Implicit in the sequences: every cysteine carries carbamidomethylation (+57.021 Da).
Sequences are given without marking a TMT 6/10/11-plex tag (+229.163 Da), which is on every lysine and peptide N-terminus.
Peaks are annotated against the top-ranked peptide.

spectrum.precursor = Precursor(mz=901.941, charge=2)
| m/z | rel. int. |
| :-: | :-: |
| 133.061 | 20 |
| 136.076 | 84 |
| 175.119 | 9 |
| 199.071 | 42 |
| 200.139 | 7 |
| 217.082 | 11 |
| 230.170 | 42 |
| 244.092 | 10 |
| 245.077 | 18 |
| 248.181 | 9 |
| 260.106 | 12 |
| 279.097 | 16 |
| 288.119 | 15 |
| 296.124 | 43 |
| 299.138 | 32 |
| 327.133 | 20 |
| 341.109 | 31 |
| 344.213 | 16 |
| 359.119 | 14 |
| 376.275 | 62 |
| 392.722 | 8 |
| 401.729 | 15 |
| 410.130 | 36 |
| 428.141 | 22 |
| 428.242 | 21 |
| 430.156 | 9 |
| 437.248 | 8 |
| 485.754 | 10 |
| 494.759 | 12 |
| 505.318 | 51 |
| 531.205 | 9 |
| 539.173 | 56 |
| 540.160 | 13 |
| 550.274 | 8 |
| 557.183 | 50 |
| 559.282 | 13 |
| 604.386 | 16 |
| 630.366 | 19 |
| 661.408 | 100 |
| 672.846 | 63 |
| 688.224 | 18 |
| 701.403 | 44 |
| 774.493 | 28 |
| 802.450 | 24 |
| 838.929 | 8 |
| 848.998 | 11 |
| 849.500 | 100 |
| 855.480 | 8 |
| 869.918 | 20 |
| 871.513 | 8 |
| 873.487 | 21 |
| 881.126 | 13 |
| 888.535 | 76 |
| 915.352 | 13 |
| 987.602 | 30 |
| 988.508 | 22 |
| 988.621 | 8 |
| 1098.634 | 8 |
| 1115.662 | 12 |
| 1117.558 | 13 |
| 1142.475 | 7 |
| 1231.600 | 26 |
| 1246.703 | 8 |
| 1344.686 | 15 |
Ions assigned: 133.061 is y1, 296.124 is y2, 630.366 is b4, 701.403 is b5, 802.450 is b6, 873.487 is b7, 988.508 is b8, 1117.558 is b9, 1231.600 is b10, 1344.686 is b11, 279.097 is y2-NH3, 855.480 is b7-H2O, 288.119 is internal-TAD, 341.109 is internal-DEN-H2O, 359.119 is internal-DEN, 430.156 is internal-ADEN, 136.076 is Imm-Y, 230.170 is intact tag
Top hit: AESLATADENLYYN [0.99]
Mods: only the fixed ones
Calculated monoisotopic mass: 1801.8573 Da
Backbone bonds with an ion: 10 of 13
Source protein: Tetratricopeptide repeat protein (DQK91_20635, A0A6P1ZCB6)
Species: Oceanidesulfovibrio marinus
Observed mass: 1801.867 Da
Order taken from the database: A1-L4

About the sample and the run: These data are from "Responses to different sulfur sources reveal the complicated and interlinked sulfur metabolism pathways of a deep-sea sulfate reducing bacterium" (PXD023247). Origin (species): Oceanidesulfovibrio marinus. Conditions of this sample: run type: fraction series; strain: CS1; material: cells. Enzyme: trypsin. Run on Q Exactive Plus, fragmented with HCD.